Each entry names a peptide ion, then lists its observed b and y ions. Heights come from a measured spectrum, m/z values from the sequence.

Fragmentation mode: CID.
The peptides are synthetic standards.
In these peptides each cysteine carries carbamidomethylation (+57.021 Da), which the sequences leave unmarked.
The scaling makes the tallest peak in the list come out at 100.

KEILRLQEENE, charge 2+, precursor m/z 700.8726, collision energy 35
258.145 6 b_2;
262.103 9 y_2;
371.229 7 b_3;
377.253 1 b_6(2+);
391.146 2 y_3;
441.282 2 b_7(2+);
459.220 1 y_7(2+);
484.313 9 b_4;
505.803 10 b_8(2+);
520.189 6 y_4;
570.325 32 b_9(2+);
572.304 7 y_9(2+);
627.346 100 b_10(2+);
636.825 7 y_10(2+);
640.414 18 b_5;
648.247 6 y_5;
753.498 19 b_6;
761.331 6 y_6;
881.557 40 b_7;
917.432 17 y_7;
1010.599 28 b_8;
1030.516 15 y_8;
1139.642 28 b_9;
1143.600 29 y_9;
1253.685 2 b_10;
1272.643 31 y_10

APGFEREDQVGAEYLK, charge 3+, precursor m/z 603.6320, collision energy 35
226.119 1 b_3;
260.197 1 y_2;
312.174 1 y_5(2+);
329.669 1 b_6(2+);
340.684 1 y_6(2+);
373.187 2 b_4;
390.219 1 y_7(2+);
394.190 1 b_7(2+);
423.260 3 y_3;
451.704 10 b_8(2+);
454.248 1 y_8(2+);
502.230 2 b_5;
511.761 1 y_9(2+);
515.733 15 b_9(2+);
552.303 3 y_4;
565.267 15 b_10(2+);
576.283 1 y_10(2+);
593.778 2 b_11(2+);
623.340 3 y_5;
629.297 1 b_12(2+);
654.333 4 y_11(2+);
658.331 2 b_6;
680.361 35 y_6;
693.818 5 b_13(2+);
718.854 15 y_12(2+);
775.350 3 b_14(2+);
779.430 9 y_7;
787.373 1 b_7;
792.389 8 y_13(2+);
820.899 100 y_14(2+);
831.892 2 b_15(2+);
869.426 12 y_15(2+);
902.400 1 b_8;
907.488 7 y_8;
1022.515 1 y_9;
1030.459 3 b_9;
1129.527 1 b_10;
1151.558 1 y_10;
1186.549 1 b_11;
1257.586 1 b_12;
1386.628 1 b_13;
1549.692 1 b_14

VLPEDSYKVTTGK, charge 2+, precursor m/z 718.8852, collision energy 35
204.134 1 y_2;
213.160 1 b_2;
305.182 1 y_3;
310.213 1 b_3;
317.200 1 y_6(2+);
406.230 1 y_4;
439.255 1 b_4;
442.248 1 y_8(2+);
499.761 1 y_9(2+);
505.298 1 y_5;
516.274 1 b_9(2+);
554.282 1 b_5;
564.283 1 y_10(2+);
566.798 1 b_10(2+);
612.809 100 y_11(2+);
617.322 1 b_11(2+);
633.393 1 y_6;
641.314 1 b_6;
669.351 4 y_12(2+);
796.456 1 y_7;
804.377 1 b_7;
883.488 2 y_8;
932.472 1 b_8;
998.515 2 y_9;
1031.541 1 b_9;
1127.558 1 y_10;
1132.589 1 b_10;
1224.611 7 y_11;
1233.636 1 b_11;
1290.658 1 b_12;
1337.695 1 y_12

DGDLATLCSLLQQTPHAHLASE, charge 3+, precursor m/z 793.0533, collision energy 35
235.092 2 y_2;
288.083 9 b_3;
306.130 1 y_3;
314.158 2 y_6(2+);
382.688 2 y_7(2+);
401.167 9 b_4;
419.214 1 y_4;
431.214 3 y_8(2+);
472.204 9 b_5;
481.738 4 y_9(2+);
545.767 3 y_10(2+);
556.273 4 y_5;
573.251 5 b_6;
609.797 4 y_11(2+);
627.310 4 y_6;
666.339 9 y_12(2+);
686.336 14 b_7;
722.881 7 y_13(2+);
764.369 21 y_7;
766.397 22 y_14(2+);
846.366 56 b_8;
846.412 56 y_15(2+);
861.421 12 y_8;
875.925 2 b_16(2+);
902.954 43 y_16(2+);
911.444 3 b_17(2+);
933.398 3 b_9;
953.478 100 y_17(2+);
962.469 15 y_9;
979.973 10 b_18(2+);
988.997 96 y_18(2+);
1036.515 9 b_19(2+);
1045.539 18 y_19(2+);
1046.482 7 b_10;
1072.034 8 b_20(2+);
1090.528 4 y_10;
1115.550 14 b_21(2+);
1131.563 3 y_21(2+);
1159.566 2 b_11;
1218.586 2 y_11;
1287.625 1 b_12;
1331.670 2 y_12;
1415.683 2 b_13;
1444.754 1 y_13;
1516.731 1 b_14;
1531.786 1 y_14;
1691.817 1 y_15;
1821.880 1 b_17;
1905.949 1 y_17

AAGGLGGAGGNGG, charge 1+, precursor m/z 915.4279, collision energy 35
257.124 1 b_4;
304.125 1 y_4;
361.147 2 y_5;
370.208 1 b_5;
427.230 3 b_6;
432.184 6 y_6;
484.251 5 b_7;
489.205 15 y_7;
546.227 44 y_8;
555.289 21 b_8;
612.310 8 b_9;
659.311 13 y_9;
669.331 12 b_10;
716.332 19 y_10;
773.354 100 y_11;
783.374 58 b_11;
840.396 26 b_12;
844.391 4 y_12

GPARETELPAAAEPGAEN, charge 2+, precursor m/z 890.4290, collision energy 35
262.103 1 y_2;
333.140 1 y_3;
382.220 1 b_4;
390.162 1 y_4;
476.248 1 b_9(2+);
487.215 65 y_5;
511.262 1 b_5;
547.285 1 b_11(2+);
582.804 1 b_12(2+);
612.310 2 b_6;
616.257 10 y_6;
647.325 1 b_13(2+);
687.294 4 y_7;
695.852 1 b_14(2+);
724.362 2 b_15(2+);
741.353 16 b_7;
758.332 5 y_8;
759.881 8 b_16(2+);
813.392 1 y_16(2+);
824.402 22 b_17(2+);
829.369 1 y_9;
854.437 73 b_8;
861.918 1 y_17(2+);
926.421 53 y_10;
951.489 2 b_9;
1022.527 15 b_10;
1039.505 10 y_11;
1093.564 24 b_11;
1164.601 38 b_12;
1168.548 1 y_12;
1269.596 1 y_13;
1293.643 100 b_13;
1390.696 1 b_14;
1398.638 1 y_14;
1447.718 1 b_15;
1518.755 1 b_16;
1554.740 1 y_15;
1625.777 1 y_16;
1647.797 1 b_17

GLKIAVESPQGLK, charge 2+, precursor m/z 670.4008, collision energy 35
260.197 1 y_2;
299.208 6 b_3;
317.218 3 y_3;
356.224 1 b_7(2+);
412.292 47 b_4;
429.240 1 y_8(2+);
445.277 1 y_4;
448.266 1 b_9(2+);
464.759 1 y_9(2+);
483.329 22 b_5;
521.301 1 y_10(2+);
540.806 1 b_11(2+);
542.330 17 y_5;
582.397 26 b_6;
585.348 31 y_11(2+);
597.348 1 b_12(2+);
629.362 38 y_6;
711.440 18 b_7;
758.404 45 y_7;
798.472 8 b_8;
857.473 48 y_8;
895.525 1 b_9;
928.510 100 y_9;
1023.583 6 b_10;
1041.594 51 y_10;
1080.605 1 b_11;
1169.689 1 y_11;
1193.689 6 b_12

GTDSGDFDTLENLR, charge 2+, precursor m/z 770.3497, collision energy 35
274.103 1 b_3;
288.203 7 y_2;
361.135 7 b_4;
402.246 33 y_3;
418.157 5 b_5;
504.261 3 y_8(2+);
531.289 74 y_4;
533.184 16 b_6;
590.286 2 y_10(2+);
633.802 18 y_11(2+);
644.373 52 y_5;
680.252 32 b_7;
691.315 18 y_12(2+);
741.839 4 y_13(2+);
745.420 60 y_6;
795.279 20 b_8;
860.447 100 y_7;
896.327 16 b_9;
1007.516 78 y_8;
1009.411 29 b_10;
1122.543 33 y_9;
1138.453 18 b_11;
1179.564 43 y_10;
1252.496 7 b_12;
1266.596 17 y_11;
1365.580 10 b_13;
1381.623 5 y_12